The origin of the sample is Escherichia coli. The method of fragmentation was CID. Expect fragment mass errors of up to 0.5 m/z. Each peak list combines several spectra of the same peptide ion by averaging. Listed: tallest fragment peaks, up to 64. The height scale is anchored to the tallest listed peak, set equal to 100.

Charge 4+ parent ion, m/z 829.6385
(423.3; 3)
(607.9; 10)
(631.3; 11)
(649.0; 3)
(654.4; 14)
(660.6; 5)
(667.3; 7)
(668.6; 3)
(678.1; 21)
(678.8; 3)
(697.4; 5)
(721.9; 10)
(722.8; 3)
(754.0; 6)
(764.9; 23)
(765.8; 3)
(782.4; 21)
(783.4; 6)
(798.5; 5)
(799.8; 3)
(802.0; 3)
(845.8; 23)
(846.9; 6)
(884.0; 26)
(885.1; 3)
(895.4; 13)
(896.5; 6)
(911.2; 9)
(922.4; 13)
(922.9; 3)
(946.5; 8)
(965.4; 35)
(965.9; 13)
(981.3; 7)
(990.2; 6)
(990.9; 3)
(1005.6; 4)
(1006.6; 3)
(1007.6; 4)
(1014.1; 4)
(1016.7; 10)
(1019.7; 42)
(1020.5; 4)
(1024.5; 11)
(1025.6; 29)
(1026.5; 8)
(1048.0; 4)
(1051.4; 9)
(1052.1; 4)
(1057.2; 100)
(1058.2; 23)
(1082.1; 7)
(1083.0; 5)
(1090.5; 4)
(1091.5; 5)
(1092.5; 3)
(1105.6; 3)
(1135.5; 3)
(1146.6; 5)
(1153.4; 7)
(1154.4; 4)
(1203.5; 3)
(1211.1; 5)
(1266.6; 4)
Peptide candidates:
* DKHM[Oxidation]TADAAAHEVIEGQASALEELDDEYLK [near certain]
Modified residues: oxidation on M4
Monoisotopic mass: 3314.5249 Da
Backbone bonds with an ion: 12 of 29
Source protein: Phosphoenolpyruvate-protein phosphotransferase (ptsI, P08839)
Position in protein: 95-124
Taxon: Escherichia coli
Order not shown by the fragments: D1-Q17, S19-A20
Peaks accounted for:
(423.3; 3) "y3"
(607.9; 10) "b17^3+"
(631.3; 11) "b18^3+"
(649.0; 3) "?"
(654.4; 14) "?"
(660.6; 5) "?"
(667.3; 7) "y5"
(668.6; 3) "?"
(678.1; 21) "?"
(678.8; 3) "?"
(697.4; 5) "?"
(721.9; 10) "b21^3+"
(722.8; 3) "?"
(754.0; 6) "?"
(764.9; 23) "b22^3+"
(765.8; 3) "?"
(782.4; 21) "y6"
(783.4; 6) "y6 isotope"
(798.5; 5) "?"
(799.8; 3) "?"
(802.0; 3) "?"
(845.8; 23) "b24^3+"
(846.9; 6) "?"
(884.0; 26) "b25^3+"
(885.1; 3) "?"
(895.4; 13) "y7"
(896.5; 6) "y7 isotope"
(911.2; 9) "b17^2+"
(922.4; 13) "b26^3+"
(922.9; 3) "?"
(946.5; 8) "b18^2+"
(965.4; 35) "b27^3+"
(965.9; 13) "?"
(981.3; 7) "?"
(990.2; 6) "?"
(990.9; 3) "?"
(1005.6; 4) "?"
(1006.6; 3) "?"
(1007.6; 4) "?"
(1014.1; 4) "?"
(1016.7; 10) "b20-H2O^2+"
(1019.7; 42) "b28^3+"
(1020.5; 4) "?"
(1024.5; 11) "y8"
(1025.6; 29) "b20^2+"
(1026.5; 8) "?"
(1048.0; 4) "?"
(1051.4; 9) "?"
(1052.1; 4) "?"
(1057.2; 100) "b29^3+"
(1058.2; 23) "?"
(1082.1; 7) "b21^2+"
(1083.0; 5) "?"
(1090.5; 4) "?"
(1091.5; 5) "?"
(1092.5; 3) "?"
(1105.6; 3) "?"
(1135.5; 3) "?"
(1146.6; 5) "b22^2+"
(1153.4; 7) "y9"
(1154.4; 4) "y9 isotope"
(1203.5; 3) "?"
(1211.1; 5) "b23^2+"
(1266.6; 4) "y10"